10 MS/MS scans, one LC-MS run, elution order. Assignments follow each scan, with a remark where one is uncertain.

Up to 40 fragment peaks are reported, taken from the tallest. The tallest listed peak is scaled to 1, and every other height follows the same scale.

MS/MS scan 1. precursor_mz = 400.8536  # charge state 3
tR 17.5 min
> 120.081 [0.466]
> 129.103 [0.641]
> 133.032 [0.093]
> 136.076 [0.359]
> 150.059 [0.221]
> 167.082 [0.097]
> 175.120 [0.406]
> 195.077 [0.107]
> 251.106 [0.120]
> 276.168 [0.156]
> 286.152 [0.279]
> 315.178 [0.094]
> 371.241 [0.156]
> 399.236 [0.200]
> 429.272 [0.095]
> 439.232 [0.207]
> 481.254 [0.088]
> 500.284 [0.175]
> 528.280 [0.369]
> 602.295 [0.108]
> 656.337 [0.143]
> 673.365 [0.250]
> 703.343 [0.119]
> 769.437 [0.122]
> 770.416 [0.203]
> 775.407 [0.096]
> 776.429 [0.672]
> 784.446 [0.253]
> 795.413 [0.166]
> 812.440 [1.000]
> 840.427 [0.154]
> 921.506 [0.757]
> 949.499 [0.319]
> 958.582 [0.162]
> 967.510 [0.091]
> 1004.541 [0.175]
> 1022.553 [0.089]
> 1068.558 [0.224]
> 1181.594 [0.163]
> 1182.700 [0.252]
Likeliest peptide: ECHKTYYTR
Est. probability: 90%
Lower-ranked matches: n/a
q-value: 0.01
What each peak is: 175.120: y1+ +R; 276.168: y2+ +T; 439.232: y3+ +Y; 602.295: y4+ +Y; 703.343: y5+ +T; 136.076: imm(Y)

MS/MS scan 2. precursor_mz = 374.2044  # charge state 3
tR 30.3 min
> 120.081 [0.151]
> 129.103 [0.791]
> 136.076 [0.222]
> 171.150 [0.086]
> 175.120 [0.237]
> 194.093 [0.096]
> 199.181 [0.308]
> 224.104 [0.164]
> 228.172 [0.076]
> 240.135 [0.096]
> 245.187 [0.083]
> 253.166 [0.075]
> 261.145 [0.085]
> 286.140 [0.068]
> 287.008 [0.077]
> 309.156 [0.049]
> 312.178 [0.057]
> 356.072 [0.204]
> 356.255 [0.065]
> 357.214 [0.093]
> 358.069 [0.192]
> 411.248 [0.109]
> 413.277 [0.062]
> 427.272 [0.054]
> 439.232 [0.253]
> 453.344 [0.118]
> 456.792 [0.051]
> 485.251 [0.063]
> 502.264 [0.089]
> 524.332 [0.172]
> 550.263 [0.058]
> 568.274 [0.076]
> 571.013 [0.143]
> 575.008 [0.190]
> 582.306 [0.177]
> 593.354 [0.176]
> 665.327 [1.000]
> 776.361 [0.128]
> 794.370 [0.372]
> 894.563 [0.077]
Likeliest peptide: VVKEPETRY
Est. probability: 98%
Lower-ranked matches: n/a
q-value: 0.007
What each peak is: 439.232: y3+ +TRY; 568.274: y4+ +E; 665.327: y5+ +P; 794.370: y6+ +E; 550.263: y4-H2O+; 776.361: y6-H2O+; 502.264: y8-H2O++; 171.150: a2+; 357.214: internal VKE; 136.076: imm(Y)

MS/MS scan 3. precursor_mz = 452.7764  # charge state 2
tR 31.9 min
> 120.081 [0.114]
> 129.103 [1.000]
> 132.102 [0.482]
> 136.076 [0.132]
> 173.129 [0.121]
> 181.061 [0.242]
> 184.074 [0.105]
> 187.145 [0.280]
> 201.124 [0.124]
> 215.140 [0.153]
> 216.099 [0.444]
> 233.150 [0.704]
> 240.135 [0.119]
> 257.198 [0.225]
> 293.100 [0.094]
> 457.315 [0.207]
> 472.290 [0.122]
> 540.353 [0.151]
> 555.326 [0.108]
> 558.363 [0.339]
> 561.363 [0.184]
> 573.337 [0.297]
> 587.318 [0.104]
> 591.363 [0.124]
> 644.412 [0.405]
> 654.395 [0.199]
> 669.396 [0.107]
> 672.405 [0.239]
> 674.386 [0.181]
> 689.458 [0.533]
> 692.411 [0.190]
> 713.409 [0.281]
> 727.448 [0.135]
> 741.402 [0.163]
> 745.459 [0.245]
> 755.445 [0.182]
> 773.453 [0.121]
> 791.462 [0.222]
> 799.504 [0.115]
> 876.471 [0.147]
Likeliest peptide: SQKKTVTI
Est. probability: 95%
Lower-ranked matches: n/a
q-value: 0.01
What each peak is: 132.102: y1+ +I; 233.150: y2+ +T; 561.363: y5+ +KTV; 689.458: y6+ +K; 216.099: b2+ +SQ; 472.290: b4+ +KK; 573.337: b5+ +T; 672.405: b6+ +V; 773.453: b7+ +T; 215.140: y2-H2O+; 799.504: y7-H2O+; 555.326: b5-H2O+; 654.395: b6-H2O+; 755.445: b7-H2O+; 644.412: a6+; 745.459: a7+; 173.129: internal TV-CO; 201.124: internal TV; 257.198: internal KK; 457.315: internal KKTV

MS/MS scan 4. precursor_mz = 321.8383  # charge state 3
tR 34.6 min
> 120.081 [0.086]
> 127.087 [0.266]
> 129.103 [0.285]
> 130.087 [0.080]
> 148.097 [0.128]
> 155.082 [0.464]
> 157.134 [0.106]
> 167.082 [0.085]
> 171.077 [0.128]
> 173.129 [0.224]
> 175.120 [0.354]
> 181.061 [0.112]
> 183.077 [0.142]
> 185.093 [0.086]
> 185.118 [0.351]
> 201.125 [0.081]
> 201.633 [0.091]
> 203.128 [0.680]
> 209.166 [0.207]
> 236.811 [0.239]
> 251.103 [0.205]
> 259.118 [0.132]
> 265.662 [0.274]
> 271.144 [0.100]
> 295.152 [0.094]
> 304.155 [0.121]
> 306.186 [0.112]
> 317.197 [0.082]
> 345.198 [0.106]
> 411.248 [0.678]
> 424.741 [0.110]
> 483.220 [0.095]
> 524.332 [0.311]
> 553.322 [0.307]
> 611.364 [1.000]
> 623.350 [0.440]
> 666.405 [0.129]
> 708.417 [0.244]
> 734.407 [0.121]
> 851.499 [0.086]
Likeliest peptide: unidentified

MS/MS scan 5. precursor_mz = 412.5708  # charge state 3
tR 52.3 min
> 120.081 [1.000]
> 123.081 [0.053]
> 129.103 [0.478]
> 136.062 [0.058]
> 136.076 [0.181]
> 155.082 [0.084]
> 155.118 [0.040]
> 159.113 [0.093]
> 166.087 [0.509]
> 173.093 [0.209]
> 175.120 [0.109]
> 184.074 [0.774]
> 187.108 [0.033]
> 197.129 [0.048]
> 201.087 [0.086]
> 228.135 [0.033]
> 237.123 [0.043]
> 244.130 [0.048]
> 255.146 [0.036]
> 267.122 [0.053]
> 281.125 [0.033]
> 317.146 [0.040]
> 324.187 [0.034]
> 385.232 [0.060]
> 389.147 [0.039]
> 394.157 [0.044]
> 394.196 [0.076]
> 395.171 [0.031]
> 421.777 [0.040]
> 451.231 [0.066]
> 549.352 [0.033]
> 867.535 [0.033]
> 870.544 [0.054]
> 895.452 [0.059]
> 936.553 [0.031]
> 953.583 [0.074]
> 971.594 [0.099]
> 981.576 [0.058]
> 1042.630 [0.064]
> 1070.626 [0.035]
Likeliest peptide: AEDKKLKSVAF
Est. probability: 45%
Lower-ranked matches: n/a
What each peak is: 166.087: y1+ +F; 237.123: y2+ +A; 201.087: b2+ +AE; 1070.626: b10+; 324.187: y6-NH3++; 981.576: b9-H2O+; 173.093: a2+; 1042.630: a10+; 120.081: imm(F)

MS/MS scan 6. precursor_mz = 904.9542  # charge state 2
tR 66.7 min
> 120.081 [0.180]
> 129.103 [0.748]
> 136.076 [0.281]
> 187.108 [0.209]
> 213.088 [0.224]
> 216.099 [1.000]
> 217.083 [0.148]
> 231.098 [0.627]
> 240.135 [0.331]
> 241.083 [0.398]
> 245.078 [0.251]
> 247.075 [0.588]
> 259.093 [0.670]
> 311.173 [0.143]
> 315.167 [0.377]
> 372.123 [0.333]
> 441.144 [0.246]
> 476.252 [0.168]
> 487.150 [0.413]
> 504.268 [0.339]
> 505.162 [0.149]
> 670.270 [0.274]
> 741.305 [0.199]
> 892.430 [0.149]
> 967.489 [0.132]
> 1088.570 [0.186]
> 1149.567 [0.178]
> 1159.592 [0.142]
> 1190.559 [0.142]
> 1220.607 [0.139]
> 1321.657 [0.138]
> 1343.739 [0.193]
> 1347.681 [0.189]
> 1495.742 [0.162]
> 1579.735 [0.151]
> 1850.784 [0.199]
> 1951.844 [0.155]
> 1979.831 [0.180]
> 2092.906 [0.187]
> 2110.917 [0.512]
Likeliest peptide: SQVFSTAADGQTQVEIK
Est. probability: 90%
Lower-ranked matches: n/a
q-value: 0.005
What each peak is: 1088.570: y10+; 1159.592: y11+ +A; 1347.681: y13+ +ST; 216.099: b2+ +SQ; 315.167: b3+ +V; 129.103: y1-H2O+; 120.081: imm(F)

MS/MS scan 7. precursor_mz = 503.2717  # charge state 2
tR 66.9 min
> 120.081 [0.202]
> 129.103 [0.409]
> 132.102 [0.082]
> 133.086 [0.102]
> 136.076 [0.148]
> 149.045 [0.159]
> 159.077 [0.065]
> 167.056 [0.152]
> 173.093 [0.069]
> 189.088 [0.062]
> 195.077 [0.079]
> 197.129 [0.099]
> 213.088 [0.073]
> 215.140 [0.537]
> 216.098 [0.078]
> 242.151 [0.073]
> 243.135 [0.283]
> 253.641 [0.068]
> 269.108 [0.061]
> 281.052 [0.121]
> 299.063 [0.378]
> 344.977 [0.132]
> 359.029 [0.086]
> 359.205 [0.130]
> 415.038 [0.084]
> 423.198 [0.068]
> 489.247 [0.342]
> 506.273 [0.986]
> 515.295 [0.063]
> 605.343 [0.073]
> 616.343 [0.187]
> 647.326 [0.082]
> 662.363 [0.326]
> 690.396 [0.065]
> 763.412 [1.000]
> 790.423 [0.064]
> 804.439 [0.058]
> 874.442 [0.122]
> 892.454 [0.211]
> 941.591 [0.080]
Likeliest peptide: LETGVPSRF
Est. probability: 98%
Lower-ranked matches: n/a
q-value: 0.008
What each peak is: 506.273: y4+; 253.641: y4++; 605.343: y5+ +V; 662.363: y6+ +G; 763.412: y7+ +T; 892.454: y8+ +E; 243.135: b2+ +LE; 489.247: y4-NH3+; 874.442: y8-H2O+; 215.140: a2+; 159.077: internal TG; 197.129: internal VP; 120.081: imm(F)

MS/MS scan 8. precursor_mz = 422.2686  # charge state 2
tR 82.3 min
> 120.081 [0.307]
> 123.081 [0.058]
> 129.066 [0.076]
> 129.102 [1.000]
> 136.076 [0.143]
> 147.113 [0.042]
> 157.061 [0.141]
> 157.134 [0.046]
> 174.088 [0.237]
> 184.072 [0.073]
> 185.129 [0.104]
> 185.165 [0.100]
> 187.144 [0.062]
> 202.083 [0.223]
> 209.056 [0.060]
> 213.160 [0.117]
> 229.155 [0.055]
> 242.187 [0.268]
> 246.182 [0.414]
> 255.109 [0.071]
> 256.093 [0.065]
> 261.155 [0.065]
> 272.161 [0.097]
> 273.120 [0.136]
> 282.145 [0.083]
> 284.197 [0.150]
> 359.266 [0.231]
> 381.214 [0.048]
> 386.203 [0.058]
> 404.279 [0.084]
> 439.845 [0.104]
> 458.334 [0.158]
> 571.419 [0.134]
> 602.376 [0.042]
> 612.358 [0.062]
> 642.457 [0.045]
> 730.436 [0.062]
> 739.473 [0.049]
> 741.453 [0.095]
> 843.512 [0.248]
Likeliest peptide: NSALVLKV
Est. probability: 98%
Lower-ranked matches: n/a
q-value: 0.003
What each peak is: 246.182: y2+ +KV; 359.266: y3+ +L; 458.334: y4+ +V; 571.419: y5+ +L; 642.457: y6+ +A; 202.083: b2+ +NS; 273.120: b3+ +A; 386.203: b4+ +L; 229.155: y2-NH3+; 184.072: b2-H2O+; 255.109: b3-H2O+; 256.093: b3-NH3+; 174.088: a2+; 272.161: internal SAL; 284.197: internal ALV

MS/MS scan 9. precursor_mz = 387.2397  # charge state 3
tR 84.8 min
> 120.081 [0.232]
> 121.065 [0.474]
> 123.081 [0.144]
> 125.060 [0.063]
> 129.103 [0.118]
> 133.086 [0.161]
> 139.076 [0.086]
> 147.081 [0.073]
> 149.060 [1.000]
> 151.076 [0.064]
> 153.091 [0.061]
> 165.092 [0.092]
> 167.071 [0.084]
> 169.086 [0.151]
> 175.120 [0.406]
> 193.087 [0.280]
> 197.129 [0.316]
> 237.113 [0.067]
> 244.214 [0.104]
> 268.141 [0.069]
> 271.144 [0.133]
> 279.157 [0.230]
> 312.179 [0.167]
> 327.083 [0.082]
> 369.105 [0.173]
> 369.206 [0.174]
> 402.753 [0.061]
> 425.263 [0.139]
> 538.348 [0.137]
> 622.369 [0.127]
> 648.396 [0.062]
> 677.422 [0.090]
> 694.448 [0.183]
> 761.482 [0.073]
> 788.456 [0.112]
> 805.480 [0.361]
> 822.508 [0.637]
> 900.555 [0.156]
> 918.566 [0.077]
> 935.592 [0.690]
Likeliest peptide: no peptide assigned

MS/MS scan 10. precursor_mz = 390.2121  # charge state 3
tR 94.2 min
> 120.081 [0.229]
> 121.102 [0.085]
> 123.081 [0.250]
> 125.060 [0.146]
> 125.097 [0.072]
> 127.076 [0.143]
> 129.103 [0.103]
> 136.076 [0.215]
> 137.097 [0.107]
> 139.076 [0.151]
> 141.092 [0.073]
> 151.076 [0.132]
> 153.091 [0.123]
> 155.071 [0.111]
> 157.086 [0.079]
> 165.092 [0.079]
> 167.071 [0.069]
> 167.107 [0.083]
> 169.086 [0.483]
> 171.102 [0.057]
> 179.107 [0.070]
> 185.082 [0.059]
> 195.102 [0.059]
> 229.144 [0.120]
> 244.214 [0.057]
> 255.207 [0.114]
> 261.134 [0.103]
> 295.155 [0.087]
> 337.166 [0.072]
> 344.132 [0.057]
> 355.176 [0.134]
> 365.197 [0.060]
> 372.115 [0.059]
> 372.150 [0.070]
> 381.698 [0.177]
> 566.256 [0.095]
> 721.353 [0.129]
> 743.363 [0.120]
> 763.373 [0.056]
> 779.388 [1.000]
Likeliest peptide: not identified

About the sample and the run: The biological material was derived from Homo sapiens. The sample: material: lung tumor tissue; clinical group: non-small cell lung carcinoma; extract: MHC class I immunoprecipitation (W6/32), eluted peptides. The peptides went into the measurement without being digested by a protease. Mass spectrometer used: orbitrap.